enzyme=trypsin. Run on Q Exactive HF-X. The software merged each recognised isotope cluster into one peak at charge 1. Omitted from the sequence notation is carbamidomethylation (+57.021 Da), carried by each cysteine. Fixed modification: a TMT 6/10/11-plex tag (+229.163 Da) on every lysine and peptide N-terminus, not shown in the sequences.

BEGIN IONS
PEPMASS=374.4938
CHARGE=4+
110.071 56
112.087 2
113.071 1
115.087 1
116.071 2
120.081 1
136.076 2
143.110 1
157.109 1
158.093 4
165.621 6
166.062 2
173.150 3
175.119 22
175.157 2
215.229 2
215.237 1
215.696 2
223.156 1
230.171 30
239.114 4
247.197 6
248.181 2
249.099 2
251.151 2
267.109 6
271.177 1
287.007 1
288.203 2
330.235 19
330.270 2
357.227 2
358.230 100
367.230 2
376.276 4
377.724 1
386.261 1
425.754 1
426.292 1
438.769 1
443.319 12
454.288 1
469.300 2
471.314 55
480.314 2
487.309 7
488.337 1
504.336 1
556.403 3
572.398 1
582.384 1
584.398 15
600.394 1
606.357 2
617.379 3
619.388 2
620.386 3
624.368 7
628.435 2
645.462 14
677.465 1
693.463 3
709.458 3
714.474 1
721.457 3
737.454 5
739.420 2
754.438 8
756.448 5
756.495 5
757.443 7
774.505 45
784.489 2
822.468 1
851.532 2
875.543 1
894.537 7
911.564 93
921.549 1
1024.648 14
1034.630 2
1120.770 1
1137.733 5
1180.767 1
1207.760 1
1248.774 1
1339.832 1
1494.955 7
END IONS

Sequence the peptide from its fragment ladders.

A neutral mass of 1493.946 Da follows from the precursor at m/z 374.4938 with charge 4+.

y ladder as read from the C-terminus, with water plus a proton (19.018) as the base:
y1 175.119: +156.101 = R
y2 288.203: +113.084 = L/I
y3 645.462: +357.259 = K(+229.16)
y4 774.505: +129.043 = E
y5 911.564: +137.059 = H
y6 1024.648: +113.084 = L/I
y7 1137.733: +113.085 = L/I
Subtracting the last y ion from MH+: 357.22 = Q with the terminal +229.16

Reading from the N-terminal end, the b series starts at a proton (1.007):
b1 358.230: +357.223 = Q with the terminal +229.16
b2 471.314: +113.084 = L/I
b3 584.398: +113.084 = L/I
b4 721.457: +137.059 = H
b6 1207.760: +486.303 = a mass that would fit E + K(+229.16)
Subtracting water and the last b ion from MH+: 269.18 = a mass that would fit L/I + R

The matching sequence is QLLHEKIR, which has a calculated mass of 1493.945 Da. The mass differences alone cannot distinguish L from I.

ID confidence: near certain
Peaks accounted for:
Imm-H: 110.071
Imm-R-NH3: 112.087
y1-H2O: 157.109
y1-NH3: 158.093
y1: 175.119
internal-LH-CO: 223.156
tag ion: 230.171
internal-HE-CO: 239.114
internal-HE-H2O: 249.099
internal-LH: 251.151
internal-HE: 267.109
y2-NH3: 271.177
y2: 288.203
a1: 330.235
b1: 358.230
b5^2: 425.754
a2: 443.319
b2-NH3: 454.288
internal-EK-H2O: 469.300
b2: 471.314
internal-EK: 487.309
a3: 556.403
internal-EKI-H2O: 582.384
b3: 584.398
internal-EKI: 600.394
internal-HEK-H2O: 606.357
internal-HEK: 624.368
y3-NH3: 628.435
y3: 645.462
a4: 693.463
b4: 721.457
internal-LHEK: 737.454
y4-H2O: 756.495
y4: 774.505
y5-NH3: 894.537
y5: 911.564
y6: 1024.648
y7: 1137.733
b6: 1207.760
precursor: 1494.955